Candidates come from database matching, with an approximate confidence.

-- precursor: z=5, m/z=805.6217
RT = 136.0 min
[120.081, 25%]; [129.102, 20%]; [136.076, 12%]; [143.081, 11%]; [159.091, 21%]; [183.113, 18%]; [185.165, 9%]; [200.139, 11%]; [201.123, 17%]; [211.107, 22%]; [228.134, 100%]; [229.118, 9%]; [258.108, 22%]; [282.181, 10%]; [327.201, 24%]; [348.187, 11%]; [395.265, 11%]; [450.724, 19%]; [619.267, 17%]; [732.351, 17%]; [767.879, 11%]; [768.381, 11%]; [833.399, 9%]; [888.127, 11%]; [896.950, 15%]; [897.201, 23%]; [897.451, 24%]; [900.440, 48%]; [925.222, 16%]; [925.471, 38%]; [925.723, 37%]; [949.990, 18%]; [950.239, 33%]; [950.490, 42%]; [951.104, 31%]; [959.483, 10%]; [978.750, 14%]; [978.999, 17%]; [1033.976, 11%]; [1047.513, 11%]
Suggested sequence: LNVLGRPGPPVGPIKFESVSADQMTLSWFPPKDDGGSK (60%)
Observed mass: 4023.072 Da
Peaks accounted for: imm. F = 120.08; y1-H2O = 129.10; imm. W = 159.09; a2 = 200.14; b2-NH3 = 211.11; b2 = 228.13; b3 = 327.20; y4 = 348.19; y9(2+) = 450.72; y14(2+) = 767.88; y14(2+) iso1 = 768.38; y15(2+) = 833.40; y9 = 900.44; y19(2+) = 1033.98; y10 = 1047.51

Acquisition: The sample is from Homo sapiens. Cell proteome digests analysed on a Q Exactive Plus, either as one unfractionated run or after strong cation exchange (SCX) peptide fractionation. The enzyme used for digestion was trypsin. Fragmentation was carried out by HCD.